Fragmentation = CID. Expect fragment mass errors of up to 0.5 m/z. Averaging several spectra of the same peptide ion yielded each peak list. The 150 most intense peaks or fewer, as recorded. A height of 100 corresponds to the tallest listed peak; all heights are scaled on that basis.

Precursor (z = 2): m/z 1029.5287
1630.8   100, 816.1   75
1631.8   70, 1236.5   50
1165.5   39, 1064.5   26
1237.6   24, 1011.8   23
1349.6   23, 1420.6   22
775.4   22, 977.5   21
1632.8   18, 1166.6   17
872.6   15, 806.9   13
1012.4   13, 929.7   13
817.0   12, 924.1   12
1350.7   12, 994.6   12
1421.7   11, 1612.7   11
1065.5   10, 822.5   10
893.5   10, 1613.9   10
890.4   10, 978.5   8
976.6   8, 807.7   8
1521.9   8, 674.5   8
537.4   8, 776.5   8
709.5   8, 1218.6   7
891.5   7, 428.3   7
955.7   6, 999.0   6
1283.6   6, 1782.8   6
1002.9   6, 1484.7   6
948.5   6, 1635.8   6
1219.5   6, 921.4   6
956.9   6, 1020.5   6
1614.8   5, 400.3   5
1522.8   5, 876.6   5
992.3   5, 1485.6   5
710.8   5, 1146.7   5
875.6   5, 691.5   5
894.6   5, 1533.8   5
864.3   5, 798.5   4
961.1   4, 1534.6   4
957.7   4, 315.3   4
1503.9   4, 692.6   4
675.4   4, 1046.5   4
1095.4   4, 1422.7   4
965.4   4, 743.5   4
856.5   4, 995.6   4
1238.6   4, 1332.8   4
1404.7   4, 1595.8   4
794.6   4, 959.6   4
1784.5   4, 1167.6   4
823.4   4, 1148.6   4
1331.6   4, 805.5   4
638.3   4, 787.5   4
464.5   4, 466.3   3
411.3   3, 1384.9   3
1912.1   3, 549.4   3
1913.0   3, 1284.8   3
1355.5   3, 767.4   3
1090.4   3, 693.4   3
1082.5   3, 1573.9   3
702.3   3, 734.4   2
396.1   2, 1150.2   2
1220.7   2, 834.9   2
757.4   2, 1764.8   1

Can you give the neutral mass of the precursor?
Subtract 1.00728 from the m/z and multiply the result by 2: 2057.043 Da.

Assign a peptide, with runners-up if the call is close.
SLNIPIALATSSDTHNFEK
Conf.: 99%
Alternatives: n/a

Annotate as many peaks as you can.
- 537.4: y(4)
- 775.4: y(6)
- 890.4: y(7)
- 977.5: y(8)
- 1064.5: y(9)
- 1165.5: y(10)
- 1236.5: y(11)
- 1349.6: y(12)
- 1420.6: y(13)
- 710.8: y(13)++
- 1533.8: y(14)
- 767.4: y(14)++
- 1630.8: y(15)
- 816.1: y(15)++
- 872.6: y(16)++
- 929.7: y(17)++
- 315.3: b(3)
- 428.3: b(4)
- 638.3: b(6)
- 709.5: b(7)
- 822.5: b(8)
- 893.5: b(9)
- 994.6: b(10)
- 1283.6: b(13)
- 1521.9: b(15)
- 1635.8: b(16)
- 1782.8: b(17)
- 757.4: y(6)-H2O
- 1046.5: y(9)-H2O
- 1218.6: y(11)-H2O
- 1331.6: y(12)-H2O
- 1612.7: y(15)-H2O
- 806.9: y(15)-H2O++
- 411.3: b(4)-NH3
- 691.5: b(7)-H2O
- 805.5: b(8)-NH3
- 875.6: b(9)-H2O
- 876.6: b(9)-NH3
- 976.6: b(10)-H2O
- 1764.8: b(17)-H2O
- 400.3: a(4)
- 794.6: a(8)
- 1020.5: precursor-H2O++
- 776.5: y(6) isotope
- 823.4: b(8) isotope
- 891.5: y(7) isotope
- 894.6: b(9) isotope
- 978.5: y(8) isotope
- 995.6: b(10) isotope
- 1065.5: y(9) isotope
- 1166.6: y(10) isotope
- 1237.6: y(11) isotope
- 1350.7: y(12) isotope
- 1421.7: y(13) isotope
- 1522.8: b(15) isotope
- 1631.8: y(15) isotope

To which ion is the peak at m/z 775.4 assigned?
The peak at m/z 775.4 belongs to y(6), i.e. the last 6 residues (THNFEK), charge 1+.

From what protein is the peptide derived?
Putative uncharacterized hydrolase C1020.07 (SPCC1020.07, O59760), residues 100 to 118.